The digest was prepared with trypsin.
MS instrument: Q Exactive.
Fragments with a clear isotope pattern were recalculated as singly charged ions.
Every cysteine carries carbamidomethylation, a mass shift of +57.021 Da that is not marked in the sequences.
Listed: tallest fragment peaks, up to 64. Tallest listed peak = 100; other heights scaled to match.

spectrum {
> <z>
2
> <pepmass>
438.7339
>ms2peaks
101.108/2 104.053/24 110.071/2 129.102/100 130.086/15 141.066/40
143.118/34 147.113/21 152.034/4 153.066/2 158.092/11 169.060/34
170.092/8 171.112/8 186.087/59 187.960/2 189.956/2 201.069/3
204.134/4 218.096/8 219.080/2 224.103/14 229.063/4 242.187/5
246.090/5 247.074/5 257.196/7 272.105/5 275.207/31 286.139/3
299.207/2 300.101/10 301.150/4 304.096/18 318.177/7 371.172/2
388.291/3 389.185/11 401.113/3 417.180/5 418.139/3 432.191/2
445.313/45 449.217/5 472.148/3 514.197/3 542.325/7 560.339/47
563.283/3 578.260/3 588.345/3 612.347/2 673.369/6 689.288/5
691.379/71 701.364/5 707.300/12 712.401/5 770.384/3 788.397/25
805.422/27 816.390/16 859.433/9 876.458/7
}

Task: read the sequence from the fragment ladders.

Precursor m/z 438.7339, charge 2+, neutral mass 875.453 Da.

The y-ion series, read from the C-terminus, with a start of 19.018 (water plus a proton):
y1 147.113: +128.095 = K
y2 275.207: +128.094 = K
y3 388.291: +113.084 = L/I
y4 445.313: +57.022 = G
y5 560.339: +115.026 = D
y6 691.379: +131.040 = M
y7 805.422: +114.043 = N
From the last y ion up to MH+: 71.04 = A

ANMDGLKK is the matched peptide, and its calculated mass is 875.453 Da. The ladders do not distinguish L from I.

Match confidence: 0.99
Assignments:
101.108: imm(K)
104.053: imm(M)
129.102: y1-H2O
130.086: y1-NH3
143.118: int GL-CO
147.113: y1
158.092: a2
169.060: b2-NH3
171.112: int GL
186.087: b2
218.096: int NM-CO
219.080: int MD-CO
242.187: int LK
246.090: int NM
247.074: int MD
257.196: y2-H2O
275.207: y2
286.139: int DGL
299.207: int GLK
300.101: b3-NH3
304.096: int MDG
388.291: y3
417.180: int MDGL
418.139: int NMDG
445.313: y4
472.148: b5-NH3
542.325: y5-H2O
560.339: y5
673.369: y6-H2O
691.379: y6
788.397: y7-NH3
805.422: y7
876.458: p